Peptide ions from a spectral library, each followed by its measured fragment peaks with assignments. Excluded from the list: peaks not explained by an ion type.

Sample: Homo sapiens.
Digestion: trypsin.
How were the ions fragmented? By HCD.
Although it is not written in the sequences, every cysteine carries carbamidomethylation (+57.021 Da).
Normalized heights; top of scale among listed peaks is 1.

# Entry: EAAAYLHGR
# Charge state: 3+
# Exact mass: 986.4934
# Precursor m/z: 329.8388
"M/Z","Relative","Ion"
"102.055","0.09","a1"
"110.072","0.19","imm(H)"
"112.087","0.02","imm(R-NH3)"
"115.087","0.33","internal-AA-CO"
"136.076","1.00","imm(Y)"
"143.081","0.21","internal-AA"
"158.092","0.02","y1-NH3"
"173.092","0.12","a2"
"175.119","0.15","y1"
"183.076","0.20","b2-H2O"
"185.103","0.43","y3 2+"
"195.088","0.04","internal-HG"
"201.087","0.02","b2"
"207.113","0.34","internal-AY-CO"
"214.117","0.02","internal-AAA"
"215.113","0.02","y2-NH3"
"223.155","0.02","internal-LH-CO"
"232.140","0.33","y2"
"235.107","0.17","internal-AY"
"241.645","0.30","y4 2+"
"249.160","0.20","internal-YL-CO"
"251.150","0.06","internal-LH"
"254.113","0.06","b3-H2O"
"263.145","0.01","y7 3+"
"277.155","0.04","internal-YL"
"306.144","0.11","internal-AAY"
"314.664","0.03","y5-NH3 2+"
"323.177","0.45","y5 2+"
"325.151","0.01","b4-H2O"
"348.193","0.01","internal-AYL"
"352.173","0.08","y3-NH3"
"358.695","0.42","y6 2+"
"369.199","1.00","y3"
"394.214","0.18","y7 2+"
"414.213","0.04","internal-YLH"
"429.733","0.01","y8 2+"
"465.257","0.03","y4-NH3"
"482.283","0.75","y4"
"628.322","0.02","y5-NH3"
"645.346","0.36","y5"
"716.383","0.10","y6"
Confidence: confident, 99%

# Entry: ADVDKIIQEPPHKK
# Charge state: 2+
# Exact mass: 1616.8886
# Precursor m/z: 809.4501
"M/Z","Relative","Ion"
"101.071","0.08","imm(Q)"
"110.072","0.07","imm(H)"
"129.102","0.43","y1-H2O"
"130.087","0.05","y1-NH3"
"147.113","0.10","y1"
"187.071","0.10","b2"
"244.130","0.20","internal-DK"
"257.198","0.04","y2-H2O"
"266.162","0.07","internal-HK"
"275.208","0.14","y2"
"286.139","0.06","b3"
"343.199","0.07","internal-VDK"
"363.215","0.06","internal-PHK"
"401.166","0.16","b4"
"412.266","0.10","y3"
"456.282","0.07","internal-VDKI"
"460.267","0.18","internal-PPHK"
"509.318","0.10","y4"
"529.261","0.14","b5"
"606.372","1.00","y5"
"609.372","0.10","y10 2+"
"614.352","0.03","a6"
"624.336","0.08","b6-H2O"
"625.325","0.14","b6-NH3"
"642.346","0.42","b6"
"666.886","0.08","y11 2+"
"716.418","0.12","y12 2+"
"735.417","0.10","y6"
"736.403","0.17","b13 2+"
"755.428","0.19","b7"
"800.934","0.07","precursor-NH3 2+"
"845.469","0.07","y7-H2O"
"846.450","0.17","y7-NH3"
"863.470","0.16","y7"
"883.489","0.07","b8"
"976.558","0.54","y8"
"1012.536","0.23","b9"
"1089.642","0.37","y9"
Confidence: confident, 99%